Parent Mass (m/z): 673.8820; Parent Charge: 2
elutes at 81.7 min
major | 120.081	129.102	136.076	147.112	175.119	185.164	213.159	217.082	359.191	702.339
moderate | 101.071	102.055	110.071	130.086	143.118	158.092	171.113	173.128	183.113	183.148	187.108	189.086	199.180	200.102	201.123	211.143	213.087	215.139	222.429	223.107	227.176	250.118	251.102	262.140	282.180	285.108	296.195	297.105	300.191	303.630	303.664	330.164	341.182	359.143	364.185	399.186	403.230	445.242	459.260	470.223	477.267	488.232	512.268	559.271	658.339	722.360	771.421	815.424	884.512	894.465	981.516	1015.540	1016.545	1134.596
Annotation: 147.112 (y1+ +K), 262.140 (y2+ +D), 359.191 (y3+ +P), 488.232 (y4+ +E), 559.271 (y5+ +A), 658.339 (y6+ +V), 771.421 (y7+ +L), 884.512 (y8+ +L), 1134.596 (y10+ +SY), 213.159 (b2+ +IV), 300.191 (b3+ +S), 129.102 (y1-H2O+), 130.086 (y1-NH3+), 341.182 (y3-H2O+), 470.223 (y4-H2O+), 282.180 (b3-H2O+), 445.242 (b4-H2O+), 185.164 (a2+), 143.118 (internal VA-CO), 171.113 (internal VA), 187.108 (internal VS), 199.180 (internal LL-CO), 213.087 (internal PD), 223.107 (internal SY-CO), 227.176 (internal LL), 251.102 (internal SY), 364.185 (internal SYL), 477.267 (internal SYLL), 102.055 (immonium E), 136.076 (immonium Y)
Hits:
#1 IVSYLLVAEPDK - confident, 99%
Mods: none
Monoisotopic mass: 1345.7493 Da
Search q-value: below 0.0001
Species: Homo sapiens
Neutral mass: 1345.749 Da
Order taken from the database: I1-V2
Likely co-fragmented peptide: SEISLLPSDIDR [z=2] - 175.119 (y1+), 217.082 (b2+), 330.164 (b3+), 403.230 (y3+), 702.339 (y6+), 815.424 (y7+), 1015.540 (y9+)

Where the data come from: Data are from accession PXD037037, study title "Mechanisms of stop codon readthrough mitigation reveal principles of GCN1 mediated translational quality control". Species listed for the study: Caenorhabditis elegans and Homo sapiens. Proteolytic enzyme: trypsin. Run on Q Exactive HF, fragmented with HCD.